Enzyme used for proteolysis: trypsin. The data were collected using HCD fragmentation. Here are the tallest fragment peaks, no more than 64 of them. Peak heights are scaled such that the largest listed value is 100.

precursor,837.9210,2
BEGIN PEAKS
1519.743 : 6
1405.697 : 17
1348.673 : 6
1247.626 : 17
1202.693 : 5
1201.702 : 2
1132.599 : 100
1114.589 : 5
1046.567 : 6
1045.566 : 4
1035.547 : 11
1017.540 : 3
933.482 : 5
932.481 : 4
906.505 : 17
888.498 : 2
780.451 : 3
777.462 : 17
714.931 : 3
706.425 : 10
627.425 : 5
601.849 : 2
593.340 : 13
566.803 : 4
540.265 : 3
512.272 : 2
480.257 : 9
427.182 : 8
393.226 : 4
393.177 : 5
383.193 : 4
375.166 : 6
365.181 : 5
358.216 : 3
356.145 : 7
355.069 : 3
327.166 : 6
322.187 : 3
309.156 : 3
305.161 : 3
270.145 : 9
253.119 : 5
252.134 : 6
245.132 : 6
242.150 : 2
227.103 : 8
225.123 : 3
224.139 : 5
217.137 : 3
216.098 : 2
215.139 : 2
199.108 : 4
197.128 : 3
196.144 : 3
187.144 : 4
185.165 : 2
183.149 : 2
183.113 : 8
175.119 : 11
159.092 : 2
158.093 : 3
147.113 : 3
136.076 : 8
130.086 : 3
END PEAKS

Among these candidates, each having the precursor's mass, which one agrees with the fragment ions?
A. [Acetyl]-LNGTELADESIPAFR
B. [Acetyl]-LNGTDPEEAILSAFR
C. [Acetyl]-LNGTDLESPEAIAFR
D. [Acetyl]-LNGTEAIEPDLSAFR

Option: B; peptide: [Acetyl]-LNGTDPEEAILSAFR. The number of matched b and y ions is 9 for A, 17 for B, 11 for C and 11 for D.

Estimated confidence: 0.99
Peak labels: y1-NH3 158.093; y1 175.119; int PE-CO 199.108; int PE 227.103; a2 242.150; b2-H2O 252.134; b2-NH3 253.119; b2 270.145; y2-NH3 305.161; b3-H2O 309.156; y2 322.187; b3 327.166; int PEE 356.145; y3 393.226; int PEEA 427.182; y4 480.257; int PEEAI 540.265; y10++ 566.803; y5 593.340; y6 706.425; y7 777.462; y8-H2O 888.498; y8 906.505; y9-H2O 1017.540; y9 1035.547; y10-H2O 1114.589; y10 1132.599; y11 1247.626; y12 1348.673; y13 1405.697; y14 1519.743